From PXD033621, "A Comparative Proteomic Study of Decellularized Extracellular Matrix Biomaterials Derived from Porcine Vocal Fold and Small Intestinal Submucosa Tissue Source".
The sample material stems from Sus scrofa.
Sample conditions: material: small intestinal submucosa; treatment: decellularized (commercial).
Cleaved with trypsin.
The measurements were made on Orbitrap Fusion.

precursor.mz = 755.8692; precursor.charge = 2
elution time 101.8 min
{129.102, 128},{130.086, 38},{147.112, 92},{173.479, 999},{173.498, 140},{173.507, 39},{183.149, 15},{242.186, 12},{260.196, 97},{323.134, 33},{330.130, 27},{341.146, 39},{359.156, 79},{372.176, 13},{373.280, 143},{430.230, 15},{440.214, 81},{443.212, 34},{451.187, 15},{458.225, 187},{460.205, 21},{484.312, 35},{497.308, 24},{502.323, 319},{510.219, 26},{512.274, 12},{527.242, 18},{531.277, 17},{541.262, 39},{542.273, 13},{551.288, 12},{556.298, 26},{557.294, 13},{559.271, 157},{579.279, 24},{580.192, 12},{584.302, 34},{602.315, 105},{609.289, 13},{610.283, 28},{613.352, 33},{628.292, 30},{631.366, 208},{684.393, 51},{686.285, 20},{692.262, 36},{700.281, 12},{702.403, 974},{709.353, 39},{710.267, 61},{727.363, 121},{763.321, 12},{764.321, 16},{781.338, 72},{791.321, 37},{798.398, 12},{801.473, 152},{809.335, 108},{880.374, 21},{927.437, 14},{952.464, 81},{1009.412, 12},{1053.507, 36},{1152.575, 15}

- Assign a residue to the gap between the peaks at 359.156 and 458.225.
  Observed 99.069, residue mass 99.068, matched to valine (V).

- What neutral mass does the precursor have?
  1509.724 Da, found by subtracting 1.00728 from the m/z and multiplying the difference by 2.

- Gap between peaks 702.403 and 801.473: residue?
  For a gap of 99.070, the match is valine (V), with residue mass 99.068.

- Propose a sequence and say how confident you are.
  DDKVTC(+47.98)VAEELLK (prob. 90%)

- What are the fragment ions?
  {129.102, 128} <y(1)-H2O>,{130.086, 38} <y(1)-NH3>,{147.112, 92} <y(1)>,{173.479, 999} <unknown>,{173.498, 140} <unknown>,{173.507, 39} <unknown>,{183.149, 15} <unknown>,{242.186, 12} <y(2)-H2O>,{260.196, 97} <y(2)>,{323.134, 33} <unknown>,{330.130, 27} <internal AEE>,{341.146, 39} <b(3)-H2O>,{359.156, 79} <b(3)>,{372.176, 13} <internal EEL>,{373.280, 143} <y(3)>,{430.230, 15} <a(4)>,{440.214, 81} <b(4)-H2O>,{443.212, 34} <internal AEEL>,{451.187, 15} <internal VTC(+47.98)V>,{458.225, 187} <b(4)>,{460.205, 21} <unknown>,{484.312, 35} <y(4)-H2O>,{497.308, 24} <unknown>,{502.323, 319} <y(4)>,{510.219, 26} <unknown>,{512.274, 12} <unknown>,{527.242, 18} <unknown>,{531.277, 17} <a(5)>,{541.262, 39} <b(5)-H2O>,{542.273, 13} <unknown>,{551.288, 12} <unknown>,{556.298, 26} <unknown>,{557.294, 13} <unknown>,{559.271, 157} <b(5)>,{579.279, 24} <unknown>,{580.192, 12} <unknown>,{584.302, 34} <unknown>,{602.315, 105} <unknown>,{609.289, 13} <unknown>,{610.283, 28} <unknown>,{613.352, 33} <y(5)-H2O>,{628.292, 30} <unknown>,{631.366, 208} <y(5)>,{684.393, 51} <y(6)-H2O>,{686.285, 20} <unknown>,{692.262, 36} <b(6)-H2O>,{700.281, 12} <unknown>,{702.403, 974} <y(6)>,{709.353, 39} <unknown>,{710.267, 61} <b(6)>,{727.363, 121} <unknown>,{763.321, 12} <unknown>,{764.321, 16} <unknown>,{781.338, 72} <a(7)>,{791.321, 37} <b(7)-H2O>,{798.398, 12} <unknown>,{801.473, 152} <y(7)>,{809.335, 108} <b(7)>,{880.374, 21} <b(8)>,{927.437, 14} <unknown>,{952.464, 81} <y(8)>,{1009.412, 12} <b(9)>,{1053.507, 36} <y(9)>,{1152.575, 15} <y(10)>

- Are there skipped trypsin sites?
  Cleavage was missed after K3, for a total of 1.

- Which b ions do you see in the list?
  b3, b4, b5, b6, b7, b8 and b9.

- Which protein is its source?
  Serotransferrin (TF, P09571), residues 600 to 612; it is shared, with other genes numbering 30.

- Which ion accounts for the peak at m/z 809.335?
  For m/z 809.335, the assignment is b(7): the first 7 residues (DDKVTCV), charge 1+.